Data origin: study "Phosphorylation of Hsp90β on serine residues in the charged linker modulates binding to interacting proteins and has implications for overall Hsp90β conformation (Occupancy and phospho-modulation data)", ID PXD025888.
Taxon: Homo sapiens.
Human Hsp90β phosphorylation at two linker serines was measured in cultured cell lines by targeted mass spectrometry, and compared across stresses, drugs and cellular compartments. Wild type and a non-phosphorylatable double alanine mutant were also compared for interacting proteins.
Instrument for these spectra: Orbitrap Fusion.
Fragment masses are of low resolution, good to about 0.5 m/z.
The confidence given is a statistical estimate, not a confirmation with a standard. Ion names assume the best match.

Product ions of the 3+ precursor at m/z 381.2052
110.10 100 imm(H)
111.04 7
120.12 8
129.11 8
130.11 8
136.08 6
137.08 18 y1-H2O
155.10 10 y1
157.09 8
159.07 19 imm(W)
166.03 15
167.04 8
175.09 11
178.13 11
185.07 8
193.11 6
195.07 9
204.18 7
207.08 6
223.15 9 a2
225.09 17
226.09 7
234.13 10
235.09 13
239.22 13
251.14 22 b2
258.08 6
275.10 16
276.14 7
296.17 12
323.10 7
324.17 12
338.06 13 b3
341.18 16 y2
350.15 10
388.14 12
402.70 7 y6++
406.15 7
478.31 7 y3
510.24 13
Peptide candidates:
1. LHSPQTHWK[+8.0142], probability 98%
Modified residues: a heavy SILAC label on K9; Elemental formula: C46[13C]6H76N14[15N]2O13; Theoretical neutral mass: 1140.5920 Da; Mass error: +1.6 ppm; Matched intensity: 43%; Backbone bonds with an ion: 5 of 8; Residues the ladder does not order: L1-H2, P4-T6